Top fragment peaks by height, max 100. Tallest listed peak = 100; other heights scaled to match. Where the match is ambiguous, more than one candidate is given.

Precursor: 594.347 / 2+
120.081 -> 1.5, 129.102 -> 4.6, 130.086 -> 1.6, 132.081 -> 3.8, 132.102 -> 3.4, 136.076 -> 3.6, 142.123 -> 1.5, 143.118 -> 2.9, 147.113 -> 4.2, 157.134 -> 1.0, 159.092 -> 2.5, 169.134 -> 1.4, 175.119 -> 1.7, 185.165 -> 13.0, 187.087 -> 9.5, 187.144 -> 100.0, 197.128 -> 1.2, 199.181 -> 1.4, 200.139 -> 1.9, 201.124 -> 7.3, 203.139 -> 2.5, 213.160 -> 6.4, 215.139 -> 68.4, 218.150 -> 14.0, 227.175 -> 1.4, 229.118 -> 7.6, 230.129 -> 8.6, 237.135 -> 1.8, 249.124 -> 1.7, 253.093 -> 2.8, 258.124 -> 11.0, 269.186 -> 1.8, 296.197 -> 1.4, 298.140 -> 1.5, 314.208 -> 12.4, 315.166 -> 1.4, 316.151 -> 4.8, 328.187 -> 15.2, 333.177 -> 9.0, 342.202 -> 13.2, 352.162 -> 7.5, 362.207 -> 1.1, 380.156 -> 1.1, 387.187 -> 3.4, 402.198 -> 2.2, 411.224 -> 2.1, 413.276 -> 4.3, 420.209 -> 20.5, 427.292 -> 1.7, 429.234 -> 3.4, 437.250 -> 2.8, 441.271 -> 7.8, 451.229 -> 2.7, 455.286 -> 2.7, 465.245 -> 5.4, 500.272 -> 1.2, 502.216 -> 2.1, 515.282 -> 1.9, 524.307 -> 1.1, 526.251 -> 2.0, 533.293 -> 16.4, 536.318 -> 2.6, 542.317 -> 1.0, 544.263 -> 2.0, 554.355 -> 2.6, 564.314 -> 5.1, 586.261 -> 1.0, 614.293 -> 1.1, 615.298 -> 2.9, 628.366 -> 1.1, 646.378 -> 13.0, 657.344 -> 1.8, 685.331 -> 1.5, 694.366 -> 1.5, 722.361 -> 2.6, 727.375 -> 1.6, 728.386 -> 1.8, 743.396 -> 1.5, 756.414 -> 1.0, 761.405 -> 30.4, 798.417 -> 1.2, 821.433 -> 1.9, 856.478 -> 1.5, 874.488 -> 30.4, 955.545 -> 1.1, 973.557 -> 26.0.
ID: TLVIDILSDAK
Reliability: 99%
Theoretical neutral mass: 1186.6809 Da
Intensity explained: 78%
Source protein: ARF GTPase-activating protein GIT2 (GIT2, Q14161)
Protein positions: 344-354
Protein's organism: Homo sapiens
Order not fixed by the main ion series: T1-L2
Fragment matches:
| m/z | ion |
|---|---|
| 147.11 | y1 |
| 218.15 | y2 |
| 333.18 | y3 |
| 420.21 | y4 |
| 533.29 | y5 |
| 646.38 | y6 |
| 761.41 | y7 |
| 874.49 | y8 |
| 973.56 | y9 |
| 215.14 | b2 |
| 314.21 | b3 |
| 427.29 | b4 |
| 542.32 | b5 |
| 129.10 | y1-H2O |
| 130.09 | y1-NH3 |
| 200.14 | y2-H2O |
| 201.12 | y2-NH3 |
| 315.17 | y3-H2O |
| 316.15 | y3-NH3 |
| 402.20 | y4-H2O |
| 515.28 | y5-H2O |
| 628.37 | y6-H2O |
| 743.40 | y7-H2O |
| 856.48 | y8-H2O |
| 429.23 | y8-NH3^2 |
| 955.55 | y9-H2O |
| 197.13 | b2-H2O |
| 296.20 | b3-H2O |
| 524.31 | b5-H2O |
| 187.14 | a2 |
| 185.17 | LV-CO internal |
| 199.18 | IL-CO internal |
| 213.16 | LV internal |
| 227.18 | IL internal |
| 229.12 | ID internal |
| 328.19 | VID internal |
| 342.20 | IDI internal |
| 387.19 | LSDA internal |
| 441.27 | LVID internal |
| 455.29 | IDIL internal |

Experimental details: The origin of the sample is Homo sapiens. MS2 fragmentation method: HCD.